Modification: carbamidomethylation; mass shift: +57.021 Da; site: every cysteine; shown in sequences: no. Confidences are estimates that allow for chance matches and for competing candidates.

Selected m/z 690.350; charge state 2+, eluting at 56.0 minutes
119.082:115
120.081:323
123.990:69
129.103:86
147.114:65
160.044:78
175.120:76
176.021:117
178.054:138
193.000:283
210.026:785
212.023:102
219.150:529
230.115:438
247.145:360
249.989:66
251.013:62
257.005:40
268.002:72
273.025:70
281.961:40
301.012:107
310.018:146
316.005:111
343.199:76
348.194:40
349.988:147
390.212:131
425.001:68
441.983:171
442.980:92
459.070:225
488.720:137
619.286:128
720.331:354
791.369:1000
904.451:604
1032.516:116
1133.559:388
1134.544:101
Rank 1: FVTQIATNDNTR - confident
Formula: C58H94N18O21 | Explained intensity: 57% | Bonds covered: 8 of 11 | Measured neutral mass: 1378.685 Da | Stretches of unproven order: F1-V2, N8-D9, N10-T11
Annotation:
120.081 → immonium F
175.120 → y1+
219.150 → a2+
230.115 → int TQ
247.145 → b2+
343.199 → int TQI
348.194 → b3+
390.212 → y3+
619.286 → y5+
720.331 → y6+
791.369 → y7+
904.451 → y8+
1032.516 → y9+
1133.559 → y10+

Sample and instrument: Enzymatic digestion was performed using trypsin. Note that the instrument was Q Exactive.